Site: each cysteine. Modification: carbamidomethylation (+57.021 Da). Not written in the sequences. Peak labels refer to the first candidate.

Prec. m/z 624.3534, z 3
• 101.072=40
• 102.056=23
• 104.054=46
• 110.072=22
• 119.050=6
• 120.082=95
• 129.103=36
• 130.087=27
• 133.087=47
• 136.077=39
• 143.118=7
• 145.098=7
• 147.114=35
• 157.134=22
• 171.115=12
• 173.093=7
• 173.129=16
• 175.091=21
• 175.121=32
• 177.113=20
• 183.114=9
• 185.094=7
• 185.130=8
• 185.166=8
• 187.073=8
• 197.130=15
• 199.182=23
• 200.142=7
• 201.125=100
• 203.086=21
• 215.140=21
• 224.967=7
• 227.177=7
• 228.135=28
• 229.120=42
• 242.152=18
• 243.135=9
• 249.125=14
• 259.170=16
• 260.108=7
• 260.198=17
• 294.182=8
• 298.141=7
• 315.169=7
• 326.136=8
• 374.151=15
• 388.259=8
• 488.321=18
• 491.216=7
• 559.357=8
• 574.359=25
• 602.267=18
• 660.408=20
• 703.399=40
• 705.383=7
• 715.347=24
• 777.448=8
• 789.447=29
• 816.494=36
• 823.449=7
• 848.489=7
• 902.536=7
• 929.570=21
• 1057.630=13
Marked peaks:
147.114 → y1 +K
260.198 → y2 +L
388.259 → y3 +Q
574.359 → y5 +SV
703.399 → y6 +E
816.494 → y7 +L
929.570 → y8 +I
1057.630 → y9 +Q
229.120 → b2 +DI
602.267 → b5 +MQN
715.347 → b6 +I
129.103 → y1-H2O
130.087 → y1-NH3
201.125 → a2
315.169 → int(SVQ)
374.151 → int(MQN)
101.072 → immonium Q
102.056 → immonium E
104.054 → immonium M
Putative IDs: {"DIMQNIVQILESVQLK": 0.99}
Modifications: none; Intensity explained: 44%; Bonds covered: 11 of 15; Protein's organism: Homo sapiens; Measured neutral mass: 1870.038 Da; Order not shown by the fragments: D1-I2, M3-N5, S12-V13

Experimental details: Organism of origin: Homo sapiens. The sample: material: cell line; strain: IOSE397. Proteins were proteolysed with trypsin. Fragmentation was carried out by HCD.